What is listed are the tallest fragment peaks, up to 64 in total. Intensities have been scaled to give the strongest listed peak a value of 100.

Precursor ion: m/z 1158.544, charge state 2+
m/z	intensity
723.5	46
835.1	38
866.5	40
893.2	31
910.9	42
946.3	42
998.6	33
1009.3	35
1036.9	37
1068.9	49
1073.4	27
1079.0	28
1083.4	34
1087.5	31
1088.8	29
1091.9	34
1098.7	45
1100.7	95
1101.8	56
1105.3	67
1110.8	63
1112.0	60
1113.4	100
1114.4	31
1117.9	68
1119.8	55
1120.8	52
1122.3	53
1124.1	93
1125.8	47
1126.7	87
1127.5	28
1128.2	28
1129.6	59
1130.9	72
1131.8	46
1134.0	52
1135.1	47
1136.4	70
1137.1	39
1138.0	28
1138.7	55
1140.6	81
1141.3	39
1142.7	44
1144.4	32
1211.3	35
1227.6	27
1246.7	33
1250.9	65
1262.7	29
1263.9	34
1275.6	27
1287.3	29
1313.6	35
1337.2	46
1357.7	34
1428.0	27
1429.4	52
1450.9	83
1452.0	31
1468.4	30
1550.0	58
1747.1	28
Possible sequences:
- LADTPAVVVTSTYGW[+31.9898]SANM[+15.9949]ER [tentative]
Precursor neutral mass: 2315.073 Da
Marked peaks: y6 723.5; y8 998.6; y10 1262.7; b9 866.5

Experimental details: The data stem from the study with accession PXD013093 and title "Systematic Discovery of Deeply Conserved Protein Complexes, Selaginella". Species of origin: Selaginella moellendorffii. Experimental condition: run type: fraction series; material: green tissue; extract: native protein extract, size exclusion chromatography; fraction: SEC fraction 12. The proteins had been digested by trypsin. The mass spectrometer used for acquisition was Orbitrap Fusion Lumos. Expect fragment mass errors of up to 0.5 m/z.